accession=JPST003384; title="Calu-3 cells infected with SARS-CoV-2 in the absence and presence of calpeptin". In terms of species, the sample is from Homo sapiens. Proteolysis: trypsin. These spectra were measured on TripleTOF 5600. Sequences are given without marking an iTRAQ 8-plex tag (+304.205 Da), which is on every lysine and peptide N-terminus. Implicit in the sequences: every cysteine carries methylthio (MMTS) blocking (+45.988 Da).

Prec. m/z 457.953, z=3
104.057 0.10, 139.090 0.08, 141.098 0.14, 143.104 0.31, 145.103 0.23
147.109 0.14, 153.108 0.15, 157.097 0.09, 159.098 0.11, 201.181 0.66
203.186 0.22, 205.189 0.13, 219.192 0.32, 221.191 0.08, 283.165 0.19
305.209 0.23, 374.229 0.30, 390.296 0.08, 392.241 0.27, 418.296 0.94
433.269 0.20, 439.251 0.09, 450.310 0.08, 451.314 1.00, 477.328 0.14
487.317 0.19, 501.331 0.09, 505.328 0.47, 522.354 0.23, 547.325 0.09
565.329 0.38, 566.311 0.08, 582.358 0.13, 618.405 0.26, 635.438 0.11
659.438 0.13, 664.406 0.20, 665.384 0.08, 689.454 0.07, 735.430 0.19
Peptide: SLLATMK
Probability: 0.99
PTMs: only the fixed ones | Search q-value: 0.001 | Neutral mass: 1370.837 Da | Order not shown by the fragments: none
Identified fragments: 451.31 y1, 582.36 y2, 392.24 b1, 505.33 b2, 618.41 b3, 689.45 b4, 565.33 y2-17, 283.17 y2-17^2, 665.38 y3-18, 487.32 b2-18, 477.33 a2, 305.21 cleaved tag